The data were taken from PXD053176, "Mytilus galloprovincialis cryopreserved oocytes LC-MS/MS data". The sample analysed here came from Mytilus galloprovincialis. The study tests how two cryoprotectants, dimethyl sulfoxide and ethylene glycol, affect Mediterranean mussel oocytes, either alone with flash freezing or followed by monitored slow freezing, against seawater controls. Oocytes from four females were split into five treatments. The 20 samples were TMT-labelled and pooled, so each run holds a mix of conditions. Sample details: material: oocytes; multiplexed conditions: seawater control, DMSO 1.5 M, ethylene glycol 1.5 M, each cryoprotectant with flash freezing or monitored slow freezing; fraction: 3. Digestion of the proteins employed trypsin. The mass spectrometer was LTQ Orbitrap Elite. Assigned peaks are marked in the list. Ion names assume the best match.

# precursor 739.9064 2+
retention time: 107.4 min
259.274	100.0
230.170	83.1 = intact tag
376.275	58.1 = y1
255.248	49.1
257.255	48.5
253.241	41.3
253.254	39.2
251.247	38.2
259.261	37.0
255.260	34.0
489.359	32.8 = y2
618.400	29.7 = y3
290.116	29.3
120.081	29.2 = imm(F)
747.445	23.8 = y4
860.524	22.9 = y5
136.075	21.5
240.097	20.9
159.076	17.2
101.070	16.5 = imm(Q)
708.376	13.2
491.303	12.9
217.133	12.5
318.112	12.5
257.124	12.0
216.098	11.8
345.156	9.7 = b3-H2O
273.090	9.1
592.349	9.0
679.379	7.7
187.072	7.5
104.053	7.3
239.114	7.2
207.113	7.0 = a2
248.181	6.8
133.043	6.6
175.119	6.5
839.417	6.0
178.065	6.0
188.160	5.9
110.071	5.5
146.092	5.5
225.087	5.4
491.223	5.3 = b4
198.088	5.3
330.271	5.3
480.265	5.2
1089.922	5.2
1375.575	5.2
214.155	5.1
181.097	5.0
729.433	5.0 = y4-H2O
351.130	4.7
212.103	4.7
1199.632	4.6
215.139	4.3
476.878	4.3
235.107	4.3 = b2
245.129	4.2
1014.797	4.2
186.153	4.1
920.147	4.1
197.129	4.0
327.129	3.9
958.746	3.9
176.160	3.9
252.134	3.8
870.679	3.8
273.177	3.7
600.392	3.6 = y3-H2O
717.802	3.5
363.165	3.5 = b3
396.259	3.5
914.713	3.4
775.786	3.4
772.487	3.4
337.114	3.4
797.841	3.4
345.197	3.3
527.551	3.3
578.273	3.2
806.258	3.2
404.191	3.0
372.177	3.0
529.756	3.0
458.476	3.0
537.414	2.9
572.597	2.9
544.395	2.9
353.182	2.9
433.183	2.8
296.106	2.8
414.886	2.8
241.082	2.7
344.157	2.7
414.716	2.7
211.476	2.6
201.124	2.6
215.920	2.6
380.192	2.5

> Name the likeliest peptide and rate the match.
1. FSQQQLEELK[TMT6plex], 99%